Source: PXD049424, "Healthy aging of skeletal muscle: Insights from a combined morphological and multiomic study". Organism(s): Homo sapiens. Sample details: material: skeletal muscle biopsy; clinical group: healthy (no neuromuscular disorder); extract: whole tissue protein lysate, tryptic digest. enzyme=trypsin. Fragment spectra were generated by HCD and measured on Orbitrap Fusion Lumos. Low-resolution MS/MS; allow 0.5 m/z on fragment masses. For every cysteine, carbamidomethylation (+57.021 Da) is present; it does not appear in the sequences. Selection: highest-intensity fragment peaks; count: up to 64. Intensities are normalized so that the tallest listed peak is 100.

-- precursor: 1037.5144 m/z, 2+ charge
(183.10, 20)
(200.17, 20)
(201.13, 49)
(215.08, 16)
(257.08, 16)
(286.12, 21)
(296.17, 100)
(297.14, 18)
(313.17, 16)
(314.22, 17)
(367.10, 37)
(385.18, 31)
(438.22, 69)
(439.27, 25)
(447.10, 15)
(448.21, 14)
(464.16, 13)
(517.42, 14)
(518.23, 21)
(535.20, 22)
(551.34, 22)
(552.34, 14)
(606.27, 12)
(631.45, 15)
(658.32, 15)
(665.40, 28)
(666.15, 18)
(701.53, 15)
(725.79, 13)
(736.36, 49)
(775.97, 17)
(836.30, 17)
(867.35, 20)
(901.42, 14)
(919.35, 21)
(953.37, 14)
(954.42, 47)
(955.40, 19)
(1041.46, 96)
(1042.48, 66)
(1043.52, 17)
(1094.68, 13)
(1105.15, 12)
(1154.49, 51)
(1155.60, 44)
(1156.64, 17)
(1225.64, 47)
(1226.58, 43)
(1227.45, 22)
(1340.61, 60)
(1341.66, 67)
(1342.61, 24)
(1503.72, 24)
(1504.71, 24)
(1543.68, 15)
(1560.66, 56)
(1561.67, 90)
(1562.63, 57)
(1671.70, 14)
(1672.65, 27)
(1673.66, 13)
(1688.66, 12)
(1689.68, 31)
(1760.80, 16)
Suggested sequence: no reliable match
Measured neutral mass: 2073.014 Da